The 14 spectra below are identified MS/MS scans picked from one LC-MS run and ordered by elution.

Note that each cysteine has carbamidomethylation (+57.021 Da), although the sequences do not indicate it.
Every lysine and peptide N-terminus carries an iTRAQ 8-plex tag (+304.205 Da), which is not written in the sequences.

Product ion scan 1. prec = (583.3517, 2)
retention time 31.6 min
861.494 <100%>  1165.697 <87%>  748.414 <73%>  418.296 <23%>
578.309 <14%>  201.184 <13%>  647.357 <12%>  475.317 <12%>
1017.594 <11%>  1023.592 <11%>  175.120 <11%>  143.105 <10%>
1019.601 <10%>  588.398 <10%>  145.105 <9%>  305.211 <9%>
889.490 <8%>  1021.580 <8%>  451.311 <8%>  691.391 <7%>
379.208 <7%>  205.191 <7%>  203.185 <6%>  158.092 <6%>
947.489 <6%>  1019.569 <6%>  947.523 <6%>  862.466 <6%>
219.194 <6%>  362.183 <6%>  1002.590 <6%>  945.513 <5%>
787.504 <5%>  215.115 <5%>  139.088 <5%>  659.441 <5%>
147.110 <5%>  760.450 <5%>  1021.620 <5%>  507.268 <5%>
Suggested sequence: IGLAQFGR (99%)
Identified fragments: 1165.697 prec, 748.414 y(7), 418.296 b(1), 578.309 y(5), 475.317 b(2), 175.120 y(1), 588.398 b(3), 305.211 whole tag, 691.391 y(6), 379.208 y(3), 158.092 y(1)-NH3, 362.183 y(3)-NH3, 787.504 b(5), 215.115 y(2)-NH3, 659.441 b(4), 507.268 y(4)

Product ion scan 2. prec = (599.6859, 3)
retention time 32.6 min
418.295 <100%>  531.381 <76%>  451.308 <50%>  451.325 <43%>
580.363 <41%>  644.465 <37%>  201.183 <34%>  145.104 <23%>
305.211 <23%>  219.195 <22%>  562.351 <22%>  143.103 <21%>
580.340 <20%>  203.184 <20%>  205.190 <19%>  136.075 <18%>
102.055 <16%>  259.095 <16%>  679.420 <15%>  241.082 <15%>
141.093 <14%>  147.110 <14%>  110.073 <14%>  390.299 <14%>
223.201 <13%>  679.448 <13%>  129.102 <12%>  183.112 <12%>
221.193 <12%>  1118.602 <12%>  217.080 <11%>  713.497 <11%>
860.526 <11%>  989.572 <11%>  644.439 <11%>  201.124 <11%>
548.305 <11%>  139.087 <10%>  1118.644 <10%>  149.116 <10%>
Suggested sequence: ILLSEEEVEK (99%)
Identified fragments: 418.295 b(1), 531.381 b(2), 451.325 y(1), 580.363 y(2), 644.465 b(3), 305.211 whole tag, 562.351 y(2)-H2O, 102.055 E immonium, 679.420 y(3), 390.299 a(1), 183.112 internal LS-H2O, 217.080 internal SE, 713.497 b(4)-H2O, 860.526 b(5), 989.572 b(6), 201.124 internal LS, 1118.644 b(7)

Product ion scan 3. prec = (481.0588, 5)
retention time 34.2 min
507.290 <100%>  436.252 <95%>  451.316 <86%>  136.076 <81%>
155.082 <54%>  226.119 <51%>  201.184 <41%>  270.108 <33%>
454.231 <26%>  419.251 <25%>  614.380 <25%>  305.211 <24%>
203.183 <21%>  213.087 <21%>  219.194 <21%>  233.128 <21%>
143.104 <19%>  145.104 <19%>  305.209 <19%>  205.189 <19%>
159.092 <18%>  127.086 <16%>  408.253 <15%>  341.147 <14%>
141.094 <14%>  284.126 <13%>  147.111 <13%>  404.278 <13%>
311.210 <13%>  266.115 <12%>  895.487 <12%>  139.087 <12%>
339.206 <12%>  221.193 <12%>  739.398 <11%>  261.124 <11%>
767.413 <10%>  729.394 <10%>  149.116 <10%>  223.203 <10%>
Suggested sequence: MAPYQGPDAVPGALDYK (90%)
Identified fragments: 507.290 b(2), 436.252 b(1), 451.316 y(1), 136.076 Y immonium, 155.082 internal GP, 226.119 internal PGA, 270.108 internal GPD, 454.231 internal PGALD, 614.380 y(2), 305.211 whole tag, 213.087 internal PD, 233.128 internal PY-CO, 127.086 internal GP-CO, 408.253 a(1), 341.147 internal GPDA, 284.126 internal PDA, 261.124 internal PY, 767.413 b(4)

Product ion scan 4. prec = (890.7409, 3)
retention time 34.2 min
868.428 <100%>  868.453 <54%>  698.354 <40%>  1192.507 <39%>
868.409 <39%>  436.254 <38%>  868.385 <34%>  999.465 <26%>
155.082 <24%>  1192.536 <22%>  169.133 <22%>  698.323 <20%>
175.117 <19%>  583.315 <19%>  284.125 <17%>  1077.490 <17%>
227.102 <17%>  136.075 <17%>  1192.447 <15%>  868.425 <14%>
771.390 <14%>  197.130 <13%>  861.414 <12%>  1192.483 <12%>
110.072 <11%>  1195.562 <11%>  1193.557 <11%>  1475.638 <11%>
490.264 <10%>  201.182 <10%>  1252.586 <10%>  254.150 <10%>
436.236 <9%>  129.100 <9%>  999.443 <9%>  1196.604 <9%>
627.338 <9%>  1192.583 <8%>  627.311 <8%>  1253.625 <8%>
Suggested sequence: MFDYTDDPEGPVMPGSHSVER (99%)
Identified fragments: 868.428 y(8), 698.354 b(3), 1192.507 b(7), 436.254 b(1), 999.465 y(9), 155.082 internal GP, 169.133 internal PV-CO, 175.117 y(1), 583.315 b(2), 284.125 internal PEG, 1077.490 b(6), 227.102 internal PE, 136.075 Y immonium, 197.130 internal PV, 861.414 b(4), 110.072 H immonium, 1475.638 b(10), 490.264 y(4), 1252.586 y(12), 254.150 internal GPV, 627.311 y(5)

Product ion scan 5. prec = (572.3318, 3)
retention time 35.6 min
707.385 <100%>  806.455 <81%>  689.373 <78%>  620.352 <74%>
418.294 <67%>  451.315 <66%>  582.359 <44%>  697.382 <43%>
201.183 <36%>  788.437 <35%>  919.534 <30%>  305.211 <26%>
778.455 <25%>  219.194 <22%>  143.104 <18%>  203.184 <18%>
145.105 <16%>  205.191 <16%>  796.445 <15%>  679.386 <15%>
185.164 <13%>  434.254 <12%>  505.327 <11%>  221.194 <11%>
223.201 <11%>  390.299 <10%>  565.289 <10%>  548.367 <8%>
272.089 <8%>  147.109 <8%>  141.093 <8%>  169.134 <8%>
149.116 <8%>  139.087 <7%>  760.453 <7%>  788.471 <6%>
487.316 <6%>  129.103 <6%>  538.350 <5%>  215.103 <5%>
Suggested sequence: ISDSVLVDMK (99%)
Identified fragments: 707.385 b(4), 806.455 b(5), 689.373 b(4)-H2O, 620.352 b(3), 418.294 b(1), 451.315 y(1), 582.359 y(2), 697.382 y(3), 788.437 b(5)-H2O, 919.534 b(6), 305.211 whole tag, 778.455 a(5), 796.445 y(4), 679.386 a(4), 505.327 b(2), 390.299 a(1), 487.316 b(2)-H2O, 215.103 internal VD

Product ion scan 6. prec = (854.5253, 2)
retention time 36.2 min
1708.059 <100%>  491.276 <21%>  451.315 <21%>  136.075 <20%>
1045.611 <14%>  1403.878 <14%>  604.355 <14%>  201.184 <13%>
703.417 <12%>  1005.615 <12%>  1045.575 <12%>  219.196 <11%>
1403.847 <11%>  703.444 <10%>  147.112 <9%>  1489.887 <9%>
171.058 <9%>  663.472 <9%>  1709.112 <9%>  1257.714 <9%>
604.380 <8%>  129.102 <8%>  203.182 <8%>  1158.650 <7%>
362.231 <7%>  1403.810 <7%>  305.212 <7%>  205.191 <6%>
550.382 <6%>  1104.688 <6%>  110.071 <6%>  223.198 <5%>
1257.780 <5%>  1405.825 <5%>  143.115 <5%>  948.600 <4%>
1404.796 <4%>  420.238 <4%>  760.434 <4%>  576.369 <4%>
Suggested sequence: GELVGGLDIVK (99%)
Identified fragments: 491.276 b(2), 451.315 y(1), 604.355 b(3), 703.417 b(4), 1005.615 y(7), 1045.575 b(8), 663.472 y(3), 1257.714 b(10), 1158.650 b(9), 362.231 b(1), 305.212 whole tag, 550.382 y(2), 1104.688 y(8), 948.600 y(6), 760.434 b(5), 576.369 a(3)

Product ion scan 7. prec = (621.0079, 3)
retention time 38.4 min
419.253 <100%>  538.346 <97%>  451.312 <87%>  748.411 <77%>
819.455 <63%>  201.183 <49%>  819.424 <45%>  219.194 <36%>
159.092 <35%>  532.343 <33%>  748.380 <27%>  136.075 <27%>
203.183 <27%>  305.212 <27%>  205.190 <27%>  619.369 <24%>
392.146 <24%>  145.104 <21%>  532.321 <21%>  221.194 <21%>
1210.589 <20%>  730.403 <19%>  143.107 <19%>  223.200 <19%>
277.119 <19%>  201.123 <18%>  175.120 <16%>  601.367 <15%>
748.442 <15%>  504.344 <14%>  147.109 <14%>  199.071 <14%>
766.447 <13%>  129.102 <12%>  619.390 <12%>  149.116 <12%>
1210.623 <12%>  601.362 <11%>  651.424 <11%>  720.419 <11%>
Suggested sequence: NISEAFEDLSK (99%)
Identified fragments: 419.253 b(1), 538.346 y(2), 451.312 y(1), 748.411 b(4), 819.455 b(5), 532.343 b(2), 305.212 whole tag, 619.369 b(3), 392.146 internal FED, 1210.589 b(8), 730.403 b(4)-H2O, 277.119 internal FE, 201.123 internal IS, 748.442 y(4)-H2O, 504.344 a(2), 766.447 y(4), 601.362 b(3)-H2O, 651.424 y(3), 720.419 a(4)

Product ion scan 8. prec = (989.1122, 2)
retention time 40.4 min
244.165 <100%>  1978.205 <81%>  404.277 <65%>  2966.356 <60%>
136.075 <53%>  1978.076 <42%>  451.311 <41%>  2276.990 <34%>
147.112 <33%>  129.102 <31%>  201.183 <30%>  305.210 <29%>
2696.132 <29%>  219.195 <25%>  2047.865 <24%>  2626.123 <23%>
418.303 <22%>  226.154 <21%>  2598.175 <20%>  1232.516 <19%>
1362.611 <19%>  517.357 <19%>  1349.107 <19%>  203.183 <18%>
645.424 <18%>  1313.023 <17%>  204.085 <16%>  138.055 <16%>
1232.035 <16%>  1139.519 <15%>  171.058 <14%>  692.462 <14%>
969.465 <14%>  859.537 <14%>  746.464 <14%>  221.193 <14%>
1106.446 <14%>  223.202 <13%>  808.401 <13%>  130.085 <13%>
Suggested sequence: VLGATLSPELIQK (99%)
Identified fragments: 404.277 b(1), 451.311 y(1), 305.210 whole tag, 517.357 b(2), 645.424 b(4), 692.462 y(3), 859.537 b(6), 746.464 b(5)

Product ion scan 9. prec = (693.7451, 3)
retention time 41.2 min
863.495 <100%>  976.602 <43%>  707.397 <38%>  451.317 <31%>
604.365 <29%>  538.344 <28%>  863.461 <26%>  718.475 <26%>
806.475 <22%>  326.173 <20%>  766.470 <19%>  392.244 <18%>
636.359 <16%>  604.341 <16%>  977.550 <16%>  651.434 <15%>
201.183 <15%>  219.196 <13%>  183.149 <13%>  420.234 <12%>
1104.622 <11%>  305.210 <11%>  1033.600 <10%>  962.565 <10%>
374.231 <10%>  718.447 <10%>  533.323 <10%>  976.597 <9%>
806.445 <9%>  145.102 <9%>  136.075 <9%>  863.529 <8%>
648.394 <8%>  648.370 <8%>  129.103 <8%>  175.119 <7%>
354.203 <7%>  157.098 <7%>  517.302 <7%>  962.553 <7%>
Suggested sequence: DLAPYLPSVTPGLK (90%)
Identified fragments: 451.317 y(1), 604.365 b(3), 718.475 y(4), 392.244 a(1), 977.550 b(6), 420.234 b(1), 305.210 whole tag, 533.323 b(2), 136.075 Y immonium
Probably co-isolated: SPFAVGVAAPLDLSK/3 at m/z 694.08, with 651.434 y(3), 707.397 b(4), 863.495 b(6), 962.553 b(7), 976.597 y(6), 1033.600 b(8)

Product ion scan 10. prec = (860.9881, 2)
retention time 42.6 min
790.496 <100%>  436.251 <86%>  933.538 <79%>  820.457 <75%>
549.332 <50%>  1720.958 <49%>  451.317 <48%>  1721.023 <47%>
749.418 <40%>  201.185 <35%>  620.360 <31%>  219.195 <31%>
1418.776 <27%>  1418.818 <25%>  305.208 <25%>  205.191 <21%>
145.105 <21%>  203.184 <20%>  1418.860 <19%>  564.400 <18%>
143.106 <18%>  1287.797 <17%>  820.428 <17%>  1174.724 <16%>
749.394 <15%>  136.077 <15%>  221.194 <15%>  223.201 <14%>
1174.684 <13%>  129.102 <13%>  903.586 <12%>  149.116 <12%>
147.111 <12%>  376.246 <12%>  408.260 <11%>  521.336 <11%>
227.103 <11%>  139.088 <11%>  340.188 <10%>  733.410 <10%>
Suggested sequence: AEEVATFFAK (90%)
Identified fragments: 451.317 y(1), 376.246 b(1), 733.410 b(4)

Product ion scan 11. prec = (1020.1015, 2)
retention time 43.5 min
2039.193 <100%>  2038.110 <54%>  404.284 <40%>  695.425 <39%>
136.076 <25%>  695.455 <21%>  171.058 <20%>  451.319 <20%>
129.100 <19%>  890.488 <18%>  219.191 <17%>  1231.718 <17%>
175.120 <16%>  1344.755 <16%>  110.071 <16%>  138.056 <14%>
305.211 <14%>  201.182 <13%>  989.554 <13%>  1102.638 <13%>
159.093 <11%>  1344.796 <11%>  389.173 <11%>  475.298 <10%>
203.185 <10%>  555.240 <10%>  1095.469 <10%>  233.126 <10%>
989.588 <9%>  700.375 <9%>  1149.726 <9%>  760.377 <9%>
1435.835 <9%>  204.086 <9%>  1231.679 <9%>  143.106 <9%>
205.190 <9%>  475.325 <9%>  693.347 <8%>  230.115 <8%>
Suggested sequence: VAEGTQVLELPFK (99%)
Identified fragments: 2039.193 prec, 404.284 b(1), 451.319 y(1), 890.488 b(6), 1344.755 b(10), 305.211 whole tag, 989.554 b(7), 1102.638 b(8), 1149.726 y(7), 1435.835 y(10), 1231.679 b(9), 475.325 b(2)

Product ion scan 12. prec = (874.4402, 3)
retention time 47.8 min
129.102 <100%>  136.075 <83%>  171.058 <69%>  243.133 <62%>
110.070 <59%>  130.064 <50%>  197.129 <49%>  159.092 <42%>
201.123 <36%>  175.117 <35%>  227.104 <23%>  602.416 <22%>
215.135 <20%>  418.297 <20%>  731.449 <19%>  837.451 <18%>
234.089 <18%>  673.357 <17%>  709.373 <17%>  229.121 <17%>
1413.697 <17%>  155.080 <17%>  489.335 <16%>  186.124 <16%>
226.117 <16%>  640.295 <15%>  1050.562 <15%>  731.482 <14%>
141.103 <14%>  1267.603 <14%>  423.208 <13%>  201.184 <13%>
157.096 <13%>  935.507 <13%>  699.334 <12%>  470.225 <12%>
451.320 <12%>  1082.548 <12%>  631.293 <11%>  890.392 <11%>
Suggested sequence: LALEHDGAPFTDDVYGLAWAR (90%)
Identified fragments: 136.075 Y immonium, 110.070 H immonium, 159.092 W immonium, 175.117 y(1), 602.416 b(3), 418.297 b(1), 731.449 b(4), 1413.697 y(12), 489.335 b(2), 226.117 internal GAP, 935.507 y(8)

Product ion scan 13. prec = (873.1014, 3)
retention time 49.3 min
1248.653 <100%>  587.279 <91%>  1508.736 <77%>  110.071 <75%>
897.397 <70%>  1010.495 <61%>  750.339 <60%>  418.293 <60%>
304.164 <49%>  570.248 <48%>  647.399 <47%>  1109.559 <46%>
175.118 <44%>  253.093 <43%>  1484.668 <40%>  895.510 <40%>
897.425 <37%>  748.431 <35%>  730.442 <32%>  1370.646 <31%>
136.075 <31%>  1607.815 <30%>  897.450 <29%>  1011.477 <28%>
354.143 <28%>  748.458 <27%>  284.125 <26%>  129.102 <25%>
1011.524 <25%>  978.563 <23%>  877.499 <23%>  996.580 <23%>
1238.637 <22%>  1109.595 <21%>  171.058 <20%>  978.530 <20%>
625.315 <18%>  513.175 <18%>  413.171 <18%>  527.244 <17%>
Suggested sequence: LTGATFTHDMEVIFYPGEER (99%)
Identified fragments: 1248.653 b(9), 587.279 y(5), 1508.736 b(11), 110.071 H immonium, 897.397 y(7), 1010.495 y(8), 750.339 y(6), 418.293 b(1), 304.164 y(2), 570.248 y(5)-NH3, 647.399 b(4), 1109.559 y(9), 175.118 y(1), 253.093 internal HD, 1484.668 y(12), 895.510 b(6), 730.442 b(5)-H2O, 136.075 Y immonium, 1607.815 b(12), 354.143 internal THD, 748.458 b(5), 284.125 internal PGE, 978.563 b(7)-H2O, 877.499 b(6)-H2O, 996.580 b(7), 513.175 internal HDME

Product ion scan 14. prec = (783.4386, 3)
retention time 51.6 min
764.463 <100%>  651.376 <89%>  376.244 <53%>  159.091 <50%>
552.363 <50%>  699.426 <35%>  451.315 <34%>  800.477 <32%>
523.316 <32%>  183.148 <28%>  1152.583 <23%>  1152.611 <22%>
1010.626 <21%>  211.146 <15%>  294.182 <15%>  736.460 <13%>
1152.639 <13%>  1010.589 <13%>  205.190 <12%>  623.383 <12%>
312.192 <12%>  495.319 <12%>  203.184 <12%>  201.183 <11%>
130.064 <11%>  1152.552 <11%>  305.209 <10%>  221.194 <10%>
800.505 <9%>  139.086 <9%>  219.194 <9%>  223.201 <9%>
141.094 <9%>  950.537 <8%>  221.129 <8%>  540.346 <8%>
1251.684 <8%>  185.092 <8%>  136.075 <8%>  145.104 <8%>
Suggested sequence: AFQLWSDVSPLTFTK (99%)
Identified fragments: 764.463 b(4), 651.376 b(3), 376.244 b(1), 159.091 W immonium, 552.363 y(2), 699.426 y(3), 451.315 y(1), 800.477 y(4), 523.316 b(2), 1152.611 b(7), 1010.626 y(6), 294.182 internal PLT-H2O, 736.460 a(4), 623.383 a(3), 312.192 internal PLT, 495.319 a(2), 305.209 whole tag, 950.537 b(5), 1251.684 b(8), 185.092 internal SP

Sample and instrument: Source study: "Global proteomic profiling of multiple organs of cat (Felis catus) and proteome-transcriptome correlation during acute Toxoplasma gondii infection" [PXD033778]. Source organism: Felis catus. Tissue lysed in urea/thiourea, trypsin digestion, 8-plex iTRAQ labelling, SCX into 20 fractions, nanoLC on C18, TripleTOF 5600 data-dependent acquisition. The sample: time: 7 days post-infection. The peptides come from proteins digested with trypsin. Tandem mass spectra were obtained on TripleTOF 5600.